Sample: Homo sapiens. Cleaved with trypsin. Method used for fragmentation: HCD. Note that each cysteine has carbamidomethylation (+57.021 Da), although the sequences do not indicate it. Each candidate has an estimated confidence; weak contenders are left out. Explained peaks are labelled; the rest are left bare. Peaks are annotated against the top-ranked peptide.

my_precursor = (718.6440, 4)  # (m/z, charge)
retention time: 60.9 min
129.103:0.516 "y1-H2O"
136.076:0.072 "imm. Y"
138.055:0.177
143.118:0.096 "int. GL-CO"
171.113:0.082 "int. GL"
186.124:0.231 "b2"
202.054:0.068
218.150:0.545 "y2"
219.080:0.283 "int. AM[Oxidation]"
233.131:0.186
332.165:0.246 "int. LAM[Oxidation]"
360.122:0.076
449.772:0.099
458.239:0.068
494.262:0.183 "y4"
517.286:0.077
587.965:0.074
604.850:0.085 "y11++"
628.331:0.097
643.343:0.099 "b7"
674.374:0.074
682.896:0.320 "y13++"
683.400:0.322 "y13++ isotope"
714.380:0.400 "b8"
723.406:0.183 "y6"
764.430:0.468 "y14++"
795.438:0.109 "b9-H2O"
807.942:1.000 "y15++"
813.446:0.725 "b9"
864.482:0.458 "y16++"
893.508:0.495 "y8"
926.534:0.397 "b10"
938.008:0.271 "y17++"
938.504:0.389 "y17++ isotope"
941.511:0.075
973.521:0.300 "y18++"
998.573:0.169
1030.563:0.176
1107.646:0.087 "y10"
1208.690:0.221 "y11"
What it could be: {"GKGLGTEAVLAM[Oxidation]LSYGVTTLGLTKFEAK": "very high, 99%"}
Elemental formula: C129H215N31O40S | Intensity explained: 86% | Bonds covered: 16 of 27 | Protein match: Alpha/beta-tubulin-N-acetyltransferase 9 (NAT9, Q9BTE0) | Precursor neutral mass: 2870.547 Da